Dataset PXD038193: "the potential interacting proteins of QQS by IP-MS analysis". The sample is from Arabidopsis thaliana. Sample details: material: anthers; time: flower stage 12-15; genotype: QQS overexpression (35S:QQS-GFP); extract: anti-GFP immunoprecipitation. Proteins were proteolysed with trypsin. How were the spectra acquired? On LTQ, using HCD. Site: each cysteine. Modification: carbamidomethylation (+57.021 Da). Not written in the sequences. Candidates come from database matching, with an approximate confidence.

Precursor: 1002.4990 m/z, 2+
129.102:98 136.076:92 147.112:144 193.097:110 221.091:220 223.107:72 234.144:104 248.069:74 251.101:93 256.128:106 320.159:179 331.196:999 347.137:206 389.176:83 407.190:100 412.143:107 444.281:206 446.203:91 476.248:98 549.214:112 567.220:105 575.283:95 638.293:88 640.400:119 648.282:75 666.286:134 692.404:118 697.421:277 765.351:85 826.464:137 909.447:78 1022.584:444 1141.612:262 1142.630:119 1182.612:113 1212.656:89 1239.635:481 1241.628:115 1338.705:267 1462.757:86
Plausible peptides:
  GYVSCVVGCPVEGPVLPSK: near certain
Mods: only the fixed ones
Elemental formula: C88H142N22O27S2
Calculated mass: 2002.9856 Da
Precursor mass error: -1.1 ppm
Cleavages seen: 15 of 18
Measured neutral mass: 2002.983 Da
Stretches of unproven order: G1-Y2, P10-V11, P14-V15
Marked peaks: 129.102 -> y1-18; 136.076 -> imm. Y; 147.112 -> y1; 193.097 -> a2; 221.091 -> b2; 234.144 -> y2; 248.069 -> int SC; 320.159 -> b3; 331.196 -> y3; 347.137 -> int VSC; 389.176 -> b4-18; 407.190 -> b4; 444.281 -> y4; 446.203 -> int VSCV; 549.214 -> b5-18; 567.220 -> b5; 638.293 -> a6; 640.400 -> y6; 648.282 -> b6-18; 666.286 -> b6; 697.421 -> y7; 765.351 -> b7; 826.464 -> y8; 1022.584 -> y10; 1182.612 -> y11; 1239.635 -> y12; 1338.705 -> y13